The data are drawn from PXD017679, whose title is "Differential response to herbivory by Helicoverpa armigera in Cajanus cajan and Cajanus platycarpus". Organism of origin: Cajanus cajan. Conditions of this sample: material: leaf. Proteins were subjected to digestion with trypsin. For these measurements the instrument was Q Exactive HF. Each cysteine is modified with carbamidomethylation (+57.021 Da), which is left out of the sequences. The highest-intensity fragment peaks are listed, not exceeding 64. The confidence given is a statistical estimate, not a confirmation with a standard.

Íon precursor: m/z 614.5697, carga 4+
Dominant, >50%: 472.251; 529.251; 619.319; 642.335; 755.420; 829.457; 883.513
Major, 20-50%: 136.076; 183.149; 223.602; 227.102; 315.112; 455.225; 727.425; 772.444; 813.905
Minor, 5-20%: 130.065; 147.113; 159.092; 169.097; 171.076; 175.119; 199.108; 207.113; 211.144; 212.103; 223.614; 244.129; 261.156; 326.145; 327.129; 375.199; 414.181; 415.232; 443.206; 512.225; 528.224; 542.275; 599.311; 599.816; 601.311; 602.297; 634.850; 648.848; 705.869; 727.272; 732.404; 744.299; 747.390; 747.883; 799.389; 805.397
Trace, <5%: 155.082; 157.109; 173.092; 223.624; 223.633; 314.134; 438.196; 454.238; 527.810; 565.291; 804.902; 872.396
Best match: RWADIIKPGCVNTDPIFPNNK
Assignment confidence: 99%
Modifications: only the fixed ones
Chemical formula: C110H171N31O31S
Calculated monoisotopic mass: 2454.2478 Da
Share of listed intensity explained: 76%
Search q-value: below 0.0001
Matched peaks:
472.251 y4
755.420 b6
529.251 b4
619.319 y5
883.513 b7
642.335 b5
829.457 y7
183.149 int. PI-CO
813.905 b14(2+)
315.112 int. PGC
727.425 a6
455.225 y4-NH3
211.144 int. PI
705.869 b12(2+)
415.232 y7(2+)
159.092 imm. W
261.156 y2
805.397 b14-NH3(2+)
414.181 int. PGCV
147.113 y1
375.199 y3
443.206 int. KPGC
602.297 y5-NH3
528.224 int. PGCVN
747.883 b13-NH3(2+)
732.404 y6
512.225 b4-NH3
648.848 b11(2+)
747.390 b13-H2O(2+)
599.311 b10(2+)
244.129 y2-NH3
326.145 int. PNN
212.103 int. PN
804.902 b14-H2O(2+)
454.238 y4-H2O
155.082 int. PG
314.134 int. TDP